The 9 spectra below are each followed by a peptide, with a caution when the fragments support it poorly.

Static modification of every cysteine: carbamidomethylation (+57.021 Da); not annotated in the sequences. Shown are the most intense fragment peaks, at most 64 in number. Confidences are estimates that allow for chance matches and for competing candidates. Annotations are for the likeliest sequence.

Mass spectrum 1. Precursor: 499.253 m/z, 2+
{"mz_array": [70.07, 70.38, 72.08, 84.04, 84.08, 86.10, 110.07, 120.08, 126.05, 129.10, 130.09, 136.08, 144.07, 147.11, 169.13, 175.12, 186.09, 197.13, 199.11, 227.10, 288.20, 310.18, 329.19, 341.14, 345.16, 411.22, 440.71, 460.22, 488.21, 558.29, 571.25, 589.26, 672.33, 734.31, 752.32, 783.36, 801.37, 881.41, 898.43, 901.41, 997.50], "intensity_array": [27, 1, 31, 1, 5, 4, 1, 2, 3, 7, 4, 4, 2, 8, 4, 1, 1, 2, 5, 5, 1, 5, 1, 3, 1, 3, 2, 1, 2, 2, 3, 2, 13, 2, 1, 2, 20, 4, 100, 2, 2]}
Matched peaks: 147.11 (y1); 310.18 (y2); 411.22 (y3); 558.29 (y4); 672.33 (y5); 801.37 (y6); 898.43 (y7); 197.13 (b2); 129.10 (y1-H2O); 130.09 (y1-NH3); 783.36 (y6-H2O); 440.71 (y7-H2O++); 169.13 (a2); 997.50 (prec); 199.11 (int(PE-CO)); 227.10 (int(PE)); 341.14 (int(PEN)); 488.21 (int(PENF)); 589.26 (int(PENFT)); 752.32 (int(PENFTY)); 70.07 (immonium P); 72.08 (immonium V); 84.04 (immonium E-H2O); 84.08 (immonium K-NH3); 120.08 (immonium F); 136.08 (immonium Y)
Peptide call: VPENFTYK
Reliability: almost certain
PTMs: none
Elemental formula: C47H68N10O14

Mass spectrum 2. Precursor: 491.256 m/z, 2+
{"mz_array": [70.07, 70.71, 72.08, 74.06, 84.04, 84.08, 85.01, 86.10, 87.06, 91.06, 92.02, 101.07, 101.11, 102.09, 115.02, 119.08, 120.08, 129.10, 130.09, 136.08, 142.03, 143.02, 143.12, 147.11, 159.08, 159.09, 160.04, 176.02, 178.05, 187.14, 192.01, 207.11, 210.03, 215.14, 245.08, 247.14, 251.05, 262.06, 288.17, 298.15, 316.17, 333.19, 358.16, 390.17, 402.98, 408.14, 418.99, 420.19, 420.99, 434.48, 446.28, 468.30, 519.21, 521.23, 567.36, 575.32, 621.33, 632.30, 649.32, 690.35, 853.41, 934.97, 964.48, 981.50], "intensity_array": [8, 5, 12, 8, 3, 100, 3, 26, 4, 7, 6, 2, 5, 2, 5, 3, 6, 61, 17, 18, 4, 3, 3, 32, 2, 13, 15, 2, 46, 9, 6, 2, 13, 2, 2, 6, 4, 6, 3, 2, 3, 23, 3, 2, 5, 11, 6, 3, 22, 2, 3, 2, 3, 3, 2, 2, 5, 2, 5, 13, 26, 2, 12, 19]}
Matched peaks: 147.11 (y1); 333.19 (y2); 446.28 (y3); 575.32 (y4); 690.35 (y5); 853.41 (y6); 649.32 (b5); 129.10 (y1-H2O); 130.09 (y1-NH3); 316.17 (y2-NH3); 390.17 (b3-NH3); 519.21 (b4-NH3); 101.11 (a1); 621.33 (a5); 981.50 (prec); 358.16 (int(DEI)); 408.14 (int(YDE)); 521.23 (int(YDEI)); 84.04 (immonium E-H2O); 84.08 (immonium K-NH3); 86.10 (immonium L/I); 136.08 (immonium Y); 159.09 (immonium W)
Peptide call: KYDEIWK
Reliability: almost certain
PTMs: none
Elemental formula: C47H68N10O13

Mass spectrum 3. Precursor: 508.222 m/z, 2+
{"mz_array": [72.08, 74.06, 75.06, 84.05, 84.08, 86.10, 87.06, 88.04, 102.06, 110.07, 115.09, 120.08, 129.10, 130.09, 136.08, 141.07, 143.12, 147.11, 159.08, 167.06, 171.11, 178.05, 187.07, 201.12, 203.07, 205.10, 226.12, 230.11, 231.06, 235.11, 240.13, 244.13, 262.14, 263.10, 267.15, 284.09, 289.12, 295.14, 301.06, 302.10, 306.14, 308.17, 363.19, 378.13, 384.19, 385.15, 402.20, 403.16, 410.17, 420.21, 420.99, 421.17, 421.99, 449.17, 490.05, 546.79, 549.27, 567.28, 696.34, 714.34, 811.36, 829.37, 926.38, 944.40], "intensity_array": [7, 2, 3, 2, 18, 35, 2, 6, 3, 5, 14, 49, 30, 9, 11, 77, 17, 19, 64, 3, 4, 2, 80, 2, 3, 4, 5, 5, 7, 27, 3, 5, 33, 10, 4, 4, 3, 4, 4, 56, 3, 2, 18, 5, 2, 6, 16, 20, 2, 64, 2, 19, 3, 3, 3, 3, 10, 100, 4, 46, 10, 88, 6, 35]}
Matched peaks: 147.11 (y1); 262.14 (y2); 363.19 (y3); 420.21 (y4); 567.28 (y5); 714.34 (y6); 829.37 (y7); 944.40 (y8); 187.07 (b2); 302.10 (b3); 449.17 (b4); 129.10 (y1-H2O); 130.09 (y1-NH3); 244.13 (y2-H2O); 402.20 (y4-H2O); 549.27 (y5-H2O); 696.34 (y6-H2O); 811.36 (y7-H2O); 926.38 (y8-H2O); 284.09 (b3-H2O); 159.08 (a2); 203.07 (int(DD-CO)); 205.10 (int(FG)); 231.06 (int(DD)); 235.11 (int(DF-CO)); 263.10 (int(DF)); 267.15 (int(FF-CO)); 295.14 (int(FF)); 306.14 (int(FGT)); 378.13 (int(DDF)); 410.17 (int(DFF)); 74.06 (immonium T); 84.08 (immonium K-NH3); 88.04 (immonium D); 120.08 (immonium F)
Peptide call: ADDFFGTDK
Reliability: almost certain
PTMs: none
Elemental formula: C45H62N10O17

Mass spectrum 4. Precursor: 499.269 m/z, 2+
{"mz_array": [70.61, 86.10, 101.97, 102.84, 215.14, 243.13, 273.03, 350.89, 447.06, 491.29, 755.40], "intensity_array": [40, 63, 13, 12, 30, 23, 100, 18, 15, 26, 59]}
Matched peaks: 491.29 (y4); 755.40 (y6); 243.13 (b2); 215.14 (a2); 86.10 (immonium L/I)
Peptide call: LETYTSRK
Reliability: highly likely
PTMs: none
Elemental formula: C43H72N12O15

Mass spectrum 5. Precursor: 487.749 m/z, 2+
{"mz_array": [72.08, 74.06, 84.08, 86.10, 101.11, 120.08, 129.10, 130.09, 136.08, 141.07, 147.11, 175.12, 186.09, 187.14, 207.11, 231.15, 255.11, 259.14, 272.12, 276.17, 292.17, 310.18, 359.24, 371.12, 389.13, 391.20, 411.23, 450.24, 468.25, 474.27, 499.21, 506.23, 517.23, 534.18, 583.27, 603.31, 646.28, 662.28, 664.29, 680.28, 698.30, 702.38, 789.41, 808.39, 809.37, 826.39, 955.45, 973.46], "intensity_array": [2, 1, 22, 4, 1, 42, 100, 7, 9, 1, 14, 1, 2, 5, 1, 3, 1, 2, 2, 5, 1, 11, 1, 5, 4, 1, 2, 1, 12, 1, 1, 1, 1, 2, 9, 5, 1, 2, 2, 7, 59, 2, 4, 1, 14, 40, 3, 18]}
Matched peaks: 175.12 (y1); 359.24 (y3); 474.27 (y4); 603.31 (y5); 702.38 (y6); 789.41 (y7); 186.09 (b2); 255.11 (b3-H2O); 72.08 (immonium V); 86.10 (immonium L/I)
Peptide call: ANSVEDALR
Reliability: highly likely
PTMs: none
Elemental formula: C39H67N13O16

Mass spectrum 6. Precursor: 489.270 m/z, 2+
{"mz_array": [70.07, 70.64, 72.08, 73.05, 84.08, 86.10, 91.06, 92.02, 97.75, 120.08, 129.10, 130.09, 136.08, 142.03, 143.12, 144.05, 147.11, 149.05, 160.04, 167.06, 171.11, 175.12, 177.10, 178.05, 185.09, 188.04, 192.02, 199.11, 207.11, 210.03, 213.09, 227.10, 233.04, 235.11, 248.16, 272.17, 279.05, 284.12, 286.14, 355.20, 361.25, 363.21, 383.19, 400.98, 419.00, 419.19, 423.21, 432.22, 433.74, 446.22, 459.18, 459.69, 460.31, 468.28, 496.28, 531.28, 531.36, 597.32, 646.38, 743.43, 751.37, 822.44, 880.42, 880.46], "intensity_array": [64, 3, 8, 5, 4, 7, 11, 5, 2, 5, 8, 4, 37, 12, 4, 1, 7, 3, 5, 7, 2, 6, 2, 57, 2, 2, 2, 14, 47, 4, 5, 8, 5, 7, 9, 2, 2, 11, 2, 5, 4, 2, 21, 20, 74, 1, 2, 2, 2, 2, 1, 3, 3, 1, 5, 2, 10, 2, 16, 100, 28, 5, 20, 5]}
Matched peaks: 147.11 (y1); 248.16 (y2); 361.25 (y3); 460.31 (y4); 531.36 (y5); 646.38 (y6); 743.43 (y7); 235.11 (b2); 129.10 (y1-H2O); 130.09 (y1-NH3); 363.21 (y7-H2O++); 207.11 (a2); 143.12 (int(AV-CO)); 171.11 (int(AV)); 185.09 (int(PD-CO)); 213.09 (int(PD)); 284.12 (int(PDA)); 286.14 (int(DAV)); 383.19 (int(PDAV)); 496.28 (int(PDAVI)); 70.07 (immonium P); 72.08 (immonium V); 84.08 (immonium K-NH3); 86.10 (immonium L/I); 136.08 (immonium Y)
Peptide call: AYPDAVITK
Reliability: almost certain
PTMs: none
Elemental formula: C45H72N10O14

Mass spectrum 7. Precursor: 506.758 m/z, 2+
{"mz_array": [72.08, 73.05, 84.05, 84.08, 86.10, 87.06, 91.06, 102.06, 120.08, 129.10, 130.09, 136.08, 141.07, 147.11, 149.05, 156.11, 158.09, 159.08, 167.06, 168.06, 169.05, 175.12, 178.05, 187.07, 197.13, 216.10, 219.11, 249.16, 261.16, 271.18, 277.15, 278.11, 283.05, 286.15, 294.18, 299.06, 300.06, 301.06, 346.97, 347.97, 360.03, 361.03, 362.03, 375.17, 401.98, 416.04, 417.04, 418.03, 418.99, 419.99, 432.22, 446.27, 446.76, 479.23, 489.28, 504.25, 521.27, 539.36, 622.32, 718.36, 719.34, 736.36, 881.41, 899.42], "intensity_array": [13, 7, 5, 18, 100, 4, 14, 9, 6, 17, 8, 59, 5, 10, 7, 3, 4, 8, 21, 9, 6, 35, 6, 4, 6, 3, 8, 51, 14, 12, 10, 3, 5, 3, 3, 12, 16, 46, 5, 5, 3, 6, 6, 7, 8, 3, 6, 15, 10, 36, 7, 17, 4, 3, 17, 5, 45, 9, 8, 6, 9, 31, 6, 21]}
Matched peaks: 147.11 (y1); 261.16 (y2); 521.27 (y4); 622.32 (y5); 736.36 (y6); 899.42 (y7); 277.15 (b2); 129.10 (y1-H2O); 130.09 (y1-NH3); 504.25 (y4-NH3); 718.36 (y6-H2O); 719.34 (y6-NH3); 881.41 (y7-H2O); 249.16 (a2); 216.10 (int(NT)); 278.11 (int(YN)); 375.17 (int(PYN)); 84.08 (immonium K-NH3); 86.10 (immonium L/I); 87.06 (immonium N); 136.08 (immonium Y)
Peptide call: IYNTPYNK
Reliability: almost certain
PTMs: none
Elemental formula: C47H69N11O14

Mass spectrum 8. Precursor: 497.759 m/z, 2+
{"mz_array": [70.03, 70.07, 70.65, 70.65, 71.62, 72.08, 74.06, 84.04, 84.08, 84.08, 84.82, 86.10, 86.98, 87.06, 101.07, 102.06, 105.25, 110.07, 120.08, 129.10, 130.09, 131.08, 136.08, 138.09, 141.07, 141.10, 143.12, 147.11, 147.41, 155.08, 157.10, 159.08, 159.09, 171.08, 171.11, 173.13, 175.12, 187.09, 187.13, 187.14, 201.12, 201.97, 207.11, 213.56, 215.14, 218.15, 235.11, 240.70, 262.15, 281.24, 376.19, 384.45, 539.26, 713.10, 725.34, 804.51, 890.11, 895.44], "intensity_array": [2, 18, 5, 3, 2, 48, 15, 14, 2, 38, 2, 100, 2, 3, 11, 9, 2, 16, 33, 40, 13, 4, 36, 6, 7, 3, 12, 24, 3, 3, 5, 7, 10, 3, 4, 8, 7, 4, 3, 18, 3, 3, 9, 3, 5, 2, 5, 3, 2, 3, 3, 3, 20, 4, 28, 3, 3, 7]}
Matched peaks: 175.12 (y1); 262.15 (y2); 376.19 (y3); 539.26 (y4); 725.34 (y5); 895.44 (y7); 157.10 (b2); 129.10 (a2); 143.12 (int(GL-CO)); 171.11 (int(GL)); 72.08 (immonium V); 86.10 (immonium L/I); 87.06 (immonium N); 136.08 (immonium Y); 159.09 (immonium W)
Peptide call: VGLWYNSR
Reliability: almost certain
PTMs: none
Elemental formula: C46H67N13O12

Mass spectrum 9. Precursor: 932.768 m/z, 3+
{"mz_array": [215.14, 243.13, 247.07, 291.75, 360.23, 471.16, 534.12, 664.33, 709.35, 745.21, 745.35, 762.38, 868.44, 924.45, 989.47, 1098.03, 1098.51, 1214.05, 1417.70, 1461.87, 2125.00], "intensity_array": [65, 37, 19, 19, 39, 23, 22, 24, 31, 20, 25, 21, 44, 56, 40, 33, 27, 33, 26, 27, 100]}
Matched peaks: 360.23 (y3); 868.44 (y8); 1417.70 (y13); 709.35 (y13++); 243.13 (b2); 215.14 (a2)
Peptide call: IEGAGM(ox)AFENETIDYGTIAHNADGKR
Reliability: about even

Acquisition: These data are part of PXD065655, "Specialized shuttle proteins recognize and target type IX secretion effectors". The origin of the sample is Flavobacterium johnsoniae. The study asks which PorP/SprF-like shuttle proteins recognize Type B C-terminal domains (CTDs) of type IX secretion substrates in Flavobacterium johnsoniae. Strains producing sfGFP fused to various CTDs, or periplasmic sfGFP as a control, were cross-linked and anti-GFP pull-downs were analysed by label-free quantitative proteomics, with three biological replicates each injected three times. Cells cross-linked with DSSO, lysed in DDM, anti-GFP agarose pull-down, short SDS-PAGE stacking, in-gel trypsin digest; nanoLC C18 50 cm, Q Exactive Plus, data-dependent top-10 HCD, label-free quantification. Digested with trypsin. The experiment used Q Exactive Plus as its mass spectrometer. Processing: isotope clusters collapsed and converted to charge 1; other peaks left as measured.